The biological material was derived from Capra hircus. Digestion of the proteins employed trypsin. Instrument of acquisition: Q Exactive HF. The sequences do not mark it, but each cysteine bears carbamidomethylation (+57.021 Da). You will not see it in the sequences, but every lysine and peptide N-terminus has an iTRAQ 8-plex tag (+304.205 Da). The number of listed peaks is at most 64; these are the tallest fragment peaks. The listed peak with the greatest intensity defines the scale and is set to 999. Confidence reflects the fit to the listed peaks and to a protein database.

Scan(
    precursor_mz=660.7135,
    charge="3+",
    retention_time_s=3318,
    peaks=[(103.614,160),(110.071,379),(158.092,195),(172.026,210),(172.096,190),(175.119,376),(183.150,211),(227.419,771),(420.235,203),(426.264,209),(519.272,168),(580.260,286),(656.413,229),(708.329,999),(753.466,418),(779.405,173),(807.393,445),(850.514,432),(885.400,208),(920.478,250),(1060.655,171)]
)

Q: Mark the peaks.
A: 708.329 b3, 807.393 b4, 850.514 y8, 753.466 y7, 175.119 y1, 580.260 b2, 920.478 b5, 656.413 y6, 420.235 b1, 158.092 y1-17, 779.405 a4, 1060.655 y10

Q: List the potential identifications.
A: {"DCQVLPLPPGLPLTR": "confident"}

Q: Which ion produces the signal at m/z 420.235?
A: m/z 420.235 corresponds to b1, i.e. the first residue (D), charge 1+.

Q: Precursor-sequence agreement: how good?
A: Referenced to the computed m/z of 660.7133, the error is +0.3 ppm.